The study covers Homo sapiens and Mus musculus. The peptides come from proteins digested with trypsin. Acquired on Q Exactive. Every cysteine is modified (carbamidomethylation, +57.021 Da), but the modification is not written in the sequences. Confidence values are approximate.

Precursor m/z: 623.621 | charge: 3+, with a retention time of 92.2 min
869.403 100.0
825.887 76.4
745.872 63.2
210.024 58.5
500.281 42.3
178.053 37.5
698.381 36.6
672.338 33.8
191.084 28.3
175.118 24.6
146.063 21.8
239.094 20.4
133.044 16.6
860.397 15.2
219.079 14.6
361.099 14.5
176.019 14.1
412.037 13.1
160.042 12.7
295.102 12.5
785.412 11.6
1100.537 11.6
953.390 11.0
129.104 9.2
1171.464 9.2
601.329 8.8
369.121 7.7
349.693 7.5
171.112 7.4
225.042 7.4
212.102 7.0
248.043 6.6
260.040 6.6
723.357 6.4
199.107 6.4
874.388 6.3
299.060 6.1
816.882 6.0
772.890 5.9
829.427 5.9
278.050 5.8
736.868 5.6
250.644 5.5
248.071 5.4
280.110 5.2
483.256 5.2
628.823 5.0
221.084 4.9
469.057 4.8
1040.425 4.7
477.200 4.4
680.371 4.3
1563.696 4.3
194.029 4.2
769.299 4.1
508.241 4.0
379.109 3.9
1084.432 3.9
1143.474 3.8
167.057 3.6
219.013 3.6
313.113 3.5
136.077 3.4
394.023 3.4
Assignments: y1 +R (175.118), y4 +PLD (500.281), y4²⁺ (250.644), y5 +T (601.329), y6 +P (698.381), y6²⁺ (349.693), y7 +S (785.412), y10 +PSM (1100.537), y11²⁺ +R (628.823), y12²⁺ +S (672.338), y13²⁺ +F (745.872), y14²⁺ +C (825.887), y15²⁺ +S (869.403), b2 +MS (219.079), b3 +C (379.109), b8 (953.390), b8²⁺ (477.200), b9 +M (1084.432), b10 +S (1171.464), y4-NH3 (483.256), y6-H2O (680.371), y13-H2O²⁺ (736.868), y14-H2O²⁺ (816.882), y15-H2O²⁺ (860.397), b3-H2O (361.099), a2 (191.084), a10 (1143.474), int PT-CO (171.112), int PT (199.107), int SC (248.071)
Potential peptides:
#1 MSCFSRPSMSPTPLDR [almost certain]
Matched intensity: 63%; Neutral mass: 1867.841 Da; Stretches of unproven order: P7-S8, P13-D15